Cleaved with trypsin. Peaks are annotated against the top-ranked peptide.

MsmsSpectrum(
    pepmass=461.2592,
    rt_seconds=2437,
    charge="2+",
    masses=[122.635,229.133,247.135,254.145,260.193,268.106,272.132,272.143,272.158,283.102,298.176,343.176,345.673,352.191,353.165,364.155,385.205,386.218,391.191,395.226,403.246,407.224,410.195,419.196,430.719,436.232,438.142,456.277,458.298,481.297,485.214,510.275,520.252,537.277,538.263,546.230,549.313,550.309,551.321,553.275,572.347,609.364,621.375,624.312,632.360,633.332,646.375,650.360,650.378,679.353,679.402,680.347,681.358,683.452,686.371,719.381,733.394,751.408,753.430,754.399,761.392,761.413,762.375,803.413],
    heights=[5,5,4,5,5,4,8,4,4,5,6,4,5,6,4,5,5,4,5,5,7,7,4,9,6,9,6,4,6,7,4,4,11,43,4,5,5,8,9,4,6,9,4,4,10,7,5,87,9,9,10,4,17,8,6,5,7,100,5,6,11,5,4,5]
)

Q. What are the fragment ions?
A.
m/z 436.232: y3 +FNR
m/z 537.277: y4 +T
m/z 650.360: y5 +L
m/z 751.408: y6 +T
m/z 272.158: b2 +[Carbamidomethyl]-LT
m/z 272.132: y2-NH3
m/z 520.252: y4-NH3
m/z 633.332: y5-NH3
m/z 733.394: y6-H2O

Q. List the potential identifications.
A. [Carbamidomethyl]-LTLTFNR
How sure: good

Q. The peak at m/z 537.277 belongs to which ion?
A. Identity of m/z 537.277: y4 - the last 4 residues (TFNR), charge 1+.

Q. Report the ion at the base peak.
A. The m/z 751.408 peak is y6, meaning the last 6 residues (TLTFNR), charge 1+.